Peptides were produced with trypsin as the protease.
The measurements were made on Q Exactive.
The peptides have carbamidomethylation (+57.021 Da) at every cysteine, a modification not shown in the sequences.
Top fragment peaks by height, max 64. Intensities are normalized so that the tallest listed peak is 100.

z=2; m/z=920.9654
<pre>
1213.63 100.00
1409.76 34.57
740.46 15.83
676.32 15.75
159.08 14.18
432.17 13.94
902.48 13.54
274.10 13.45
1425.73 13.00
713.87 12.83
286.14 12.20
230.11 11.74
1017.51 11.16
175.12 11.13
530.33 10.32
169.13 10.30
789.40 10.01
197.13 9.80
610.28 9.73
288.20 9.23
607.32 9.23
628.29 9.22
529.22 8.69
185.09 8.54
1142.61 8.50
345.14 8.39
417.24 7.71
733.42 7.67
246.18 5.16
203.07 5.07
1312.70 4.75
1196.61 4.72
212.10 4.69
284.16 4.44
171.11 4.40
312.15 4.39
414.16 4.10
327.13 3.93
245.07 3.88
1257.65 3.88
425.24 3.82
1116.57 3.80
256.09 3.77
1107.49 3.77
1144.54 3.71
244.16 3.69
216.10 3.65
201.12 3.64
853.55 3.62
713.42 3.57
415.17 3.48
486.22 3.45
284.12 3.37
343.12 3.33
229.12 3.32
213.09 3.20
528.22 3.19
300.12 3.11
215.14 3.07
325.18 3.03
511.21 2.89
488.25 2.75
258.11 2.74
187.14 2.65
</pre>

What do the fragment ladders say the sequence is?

The precursor ion at m/z 920.9654 carries charge 2+, so its neutral mass is 1839.916 Da.

y ladder, starting at 19.018 for water plus a proton, read from the C-terminus:
y1 175.12: +156.10 = R
y2 288.20: +113.08 = L/I
y3 417.24: +129.04 = E
y? 676.32: +259.08 = maybe C(+57.02) + V, or M + Q; order not shown
y? 789.40: +113.08 = L/I
y? 902.48: +113.08 = L/I
y? 1017.51: +115.03 = D
y? 1116.57: +99.06 = V
y? 1213.63: +97.06 = P
y? 1312.70: +99.07 = V
y? 1409.76: +97.06 = P
Whole peptide (MH+) minus the last y ion: 431.16 = unidentified residues

Starting from a proton (1.007), the b series reads from the N-terminus:
b2 159.08: +158.07 = maybe A + S, or G + T; order not shown
b3 230.11: +71.03 = A
b4 345.14: +115.03 = D
b5 432.17: +87.03 = S
b6 529.22: +97.05 = P
b7 628.29: +99.07 = V

Result: (158.07 Da)ADSPVPVDLL(259.08 Da)ELR, incomplete where a mass is shown. I and L are not distinguished.

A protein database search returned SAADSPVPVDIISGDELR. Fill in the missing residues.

158.07 Da is SA, whose residues add up to 158.069.
259.08 Da is SGD, whose residues add up to 259.080.
Whole peptide: calculated 1839.921 Da, measured 1839.916.

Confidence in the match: confident, 99%
Annotated peaks: b2+ 159.08 | internal PV-CO 169.13 | y1+ 175.12 | internal SP 185.09 | internal PV 197.13 | internal IS 201.12 | internal DS 203.07 | b3-H2O+ 212.10 | internal DI 229.12 | b3+ 230.11 | internal DE 245.07 | internal ADS-H2O 256.09 | internal AAD 258.11 | internal ADS 274.10 | internal SPV 284.16 | y2+ 288.20 | internal DSP 300.12 | internal PVD 312.15 | b4-H2O+ 327.13 | b4+ 345.14 | b5-H2O+ 414.16 | y3+ 417.24 | internal PVDI 425.24 | b5+ 432.17 | b6-H2O+ 511.21 | b6+ 529.22 | y11++ 607.32 | b7-H2O+ 610.28 | b7+ 628.29 | y6+ 676.32 | y7+ 789.40 | y8+ 902.48 | y9+ 1017.51 | y10+ 1116.57 | y11-NH3+ 1196.61 | y11+ 1213.63 | y12+ 1312.70 | y13+ 1409.76